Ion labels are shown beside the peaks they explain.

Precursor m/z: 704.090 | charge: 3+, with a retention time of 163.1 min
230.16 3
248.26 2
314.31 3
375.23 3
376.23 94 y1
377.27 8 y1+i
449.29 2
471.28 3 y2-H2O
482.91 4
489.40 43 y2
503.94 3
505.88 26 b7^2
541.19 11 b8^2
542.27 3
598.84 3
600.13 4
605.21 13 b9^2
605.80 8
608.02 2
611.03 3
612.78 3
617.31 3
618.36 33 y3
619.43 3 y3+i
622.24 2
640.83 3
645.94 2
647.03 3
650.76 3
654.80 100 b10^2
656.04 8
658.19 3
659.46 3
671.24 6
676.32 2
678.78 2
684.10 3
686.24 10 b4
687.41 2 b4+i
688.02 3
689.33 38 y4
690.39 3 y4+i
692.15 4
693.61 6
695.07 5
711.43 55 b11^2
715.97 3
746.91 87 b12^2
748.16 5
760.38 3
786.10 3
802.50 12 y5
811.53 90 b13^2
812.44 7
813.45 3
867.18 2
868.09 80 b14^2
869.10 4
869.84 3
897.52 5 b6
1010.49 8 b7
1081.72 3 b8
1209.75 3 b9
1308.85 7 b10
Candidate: (+229.16)-LVEDPNIAQVLAELK(+229.16), firm, 99%
Modifications: a TMT 6/10/11-plex tag on the N-terminus and a TMT 6/10/11-plex tag on K15
Protein match: Adaptor protein complex 1/2 (AP-1/2) (PAPYR_2423, A0ABQ8UQC8)
Species: Paratrimastix pyriformis
Measured neutral mass: 2109.248 Da
Stretches of unproven order: L1-D4, P5-N6

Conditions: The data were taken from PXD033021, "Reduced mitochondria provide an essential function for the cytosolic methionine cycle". The sample material stems from Paratrimastix pyriformis. Recorded for this sample: material: cells; tmt channels: differential centrifugation subcellular fractions (LOPIT). Digestion: trypsin. For these measurements the instrument was Orbitrap Fusion and fragmentation was done by CID. Fragment masses are of low resolution, good to about 0.5 m/z.